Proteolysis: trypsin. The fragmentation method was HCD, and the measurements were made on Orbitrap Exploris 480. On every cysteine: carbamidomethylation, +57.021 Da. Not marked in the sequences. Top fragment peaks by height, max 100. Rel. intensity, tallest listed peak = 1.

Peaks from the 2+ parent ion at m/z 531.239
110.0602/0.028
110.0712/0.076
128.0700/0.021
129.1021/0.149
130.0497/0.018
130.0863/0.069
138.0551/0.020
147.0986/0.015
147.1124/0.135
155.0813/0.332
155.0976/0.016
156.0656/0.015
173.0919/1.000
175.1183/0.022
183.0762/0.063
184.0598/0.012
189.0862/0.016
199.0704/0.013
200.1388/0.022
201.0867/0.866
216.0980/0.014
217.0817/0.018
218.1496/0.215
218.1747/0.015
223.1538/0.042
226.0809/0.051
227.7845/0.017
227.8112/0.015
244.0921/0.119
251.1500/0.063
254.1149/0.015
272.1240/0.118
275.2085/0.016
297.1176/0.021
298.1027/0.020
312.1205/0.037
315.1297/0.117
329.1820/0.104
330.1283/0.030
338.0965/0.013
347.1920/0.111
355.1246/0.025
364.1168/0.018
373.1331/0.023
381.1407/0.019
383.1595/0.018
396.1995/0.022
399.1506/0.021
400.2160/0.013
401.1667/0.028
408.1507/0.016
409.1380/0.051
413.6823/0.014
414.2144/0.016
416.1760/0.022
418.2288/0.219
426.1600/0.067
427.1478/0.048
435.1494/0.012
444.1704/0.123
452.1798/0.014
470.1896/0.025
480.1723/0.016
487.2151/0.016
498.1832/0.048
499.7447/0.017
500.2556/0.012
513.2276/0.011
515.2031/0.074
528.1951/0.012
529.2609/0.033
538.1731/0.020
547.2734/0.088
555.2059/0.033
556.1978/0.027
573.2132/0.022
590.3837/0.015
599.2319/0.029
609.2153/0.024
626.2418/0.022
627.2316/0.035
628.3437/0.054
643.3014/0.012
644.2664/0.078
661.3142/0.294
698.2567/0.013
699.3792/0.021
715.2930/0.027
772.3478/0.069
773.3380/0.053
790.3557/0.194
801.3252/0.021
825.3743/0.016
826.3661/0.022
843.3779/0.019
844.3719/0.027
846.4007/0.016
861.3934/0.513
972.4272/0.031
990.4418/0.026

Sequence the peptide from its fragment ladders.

The precursor ion (m/z 531.239, charge 2+) has a neutral mass of 1060.463 Da.

The y ions, taken from the C-terminus, build up from water plus a proton (19.018):
y1 147.1124: +128.0946 = K
y2 218.1496: +71.0372 = A
y3 347.1920: +129.0424 = E
y4 418.2288: +71.0368 = A
y5 547.2734: +129.0446 = E
y6 661.3142: +114.0408 = N
y7 790.3557: +129.0415 = E
y8 861.3934: +71.0377 = A
y9 990.4418: +129.0484 = E
Last y -> MH+ (whole peptide): 71.03 = A

The b ladder begins at 1.007 (a proton) and is read from the N-terminus:
b2 201.0867: +200.0794 = a gap that may be A + E (this step gives no order)
b3 272.1240: +71.0373 = A
b4 401.1667: +129.0427 = E
b? 715.2930: +314.1263 = a gap that may be Q + W (this step gives no order)
From the final b ion to the full peptide (MH+, water subtracted): 328.17 = unidentified residues

The peptide comes out as AEAENEAEAK, calculated mass 1060.467 Da.

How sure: 99%
Peak labels:
129.1021 y1-H2O
130.0863 y1-NH3
147.1124 y1
173.0919 a2
183.0762 b2-H2O
200.1388 y2-H2O
201.0867 b2
216.0980 int. EN-CO
218.1496 y2
226.0809 int. EN-H2O
244.0921 int. EN
254.1149 b3-H2O
272.1240 b3
297.1176 int. AEN-H2O
312.1205 int. EAE-H2O
315.1297 int. AEN
329.1820 y3-H2O
330.1283 int. EAE
347.1920 y3
355.1246 int. ENE-H2O
373.1331 int. ENE
383.1595 b4-H2O
400.2160 y4-H2O
401.1667 b4
418.2288 y4
444.1704 int. EAEN
498.1832 b5-NH3
529.2609 y5-H2O
547.2734 y5
626.2418 b6-H2O
643.3014 y6-H2O
661.3142 y6
698.2567 b7-NH3
715.2930 b7
772.3478 y7-H2O
790.3557 y7
843.3779 y8-H2O
844.3719 y8-NH3
861.3934 y8
972.4272 y9-H2O
990.4418 y9